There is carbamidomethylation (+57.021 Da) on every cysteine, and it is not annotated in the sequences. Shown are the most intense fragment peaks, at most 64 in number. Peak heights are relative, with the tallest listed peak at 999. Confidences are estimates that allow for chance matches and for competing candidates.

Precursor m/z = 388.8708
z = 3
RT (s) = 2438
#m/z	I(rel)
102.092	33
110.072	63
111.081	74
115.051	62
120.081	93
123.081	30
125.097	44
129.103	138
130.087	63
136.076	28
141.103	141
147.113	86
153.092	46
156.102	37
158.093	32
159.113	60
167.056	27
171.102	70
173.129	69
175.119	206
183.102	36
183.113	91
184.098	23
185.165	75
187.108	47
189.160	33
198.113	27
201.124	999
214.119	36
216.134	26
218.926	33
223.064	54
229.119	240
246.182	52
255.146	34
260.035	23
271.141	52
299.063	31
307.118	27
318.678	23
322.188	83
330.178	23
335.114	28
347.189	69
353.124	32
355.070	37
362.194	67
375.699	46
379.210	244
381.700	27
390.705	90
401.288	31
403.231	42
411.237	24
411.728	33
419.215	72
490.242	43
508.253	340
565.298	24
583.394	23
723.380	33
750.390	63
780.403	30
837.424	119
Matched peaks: y1 +R (175.119) | y2 +F (322.188) | y3 +G (379.210) | y4 +E (508.253) | y5 +K(gg) (750.390) | y5++ (375.699) | y6 +S (837.424) | y6++ (419.215) | b2 +DL (229.119) | y1-NH3 (158.093) | y4-H2O (490.242) | a2 (201.124) | int(VS-CO) (159.113) | int(VS) (187.108) | int(SK(gg)) (330.178) | imm(F) (120.081)
Best candidate: DLVSK(gg)EGFR
Conf.: almost certain, 99%
Competing matches: none
Mods: a diglycine remnant of ubiquitin on K5 | Intensity explained: 54% | Bond coverage: 7 of 8 | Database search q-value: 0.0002 | Source protein: Galactokinase (GALK1, P51570) | Residues: 268-276 | Organism: Homo sapiens | Residues whose order the peaks leave open: D1-L2

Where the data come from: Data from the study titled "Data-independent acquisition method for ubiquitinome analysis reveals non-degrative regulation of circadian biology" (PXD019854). The sample was taken from Homo sapiens. Sample conditions: strain: U2OS; material: cells; treatment: MG132 (proteasome inhibitor); dose: 10 µM; time: 4 h; medium: DMEM with 10% fetal bovine serum; extract: diGly (K-ε-GG) antibody enrichment; fraction: pool P1. Proteins were proteolysed with trypsin. MS instrument: Q Exactive | fragmentation: HCD.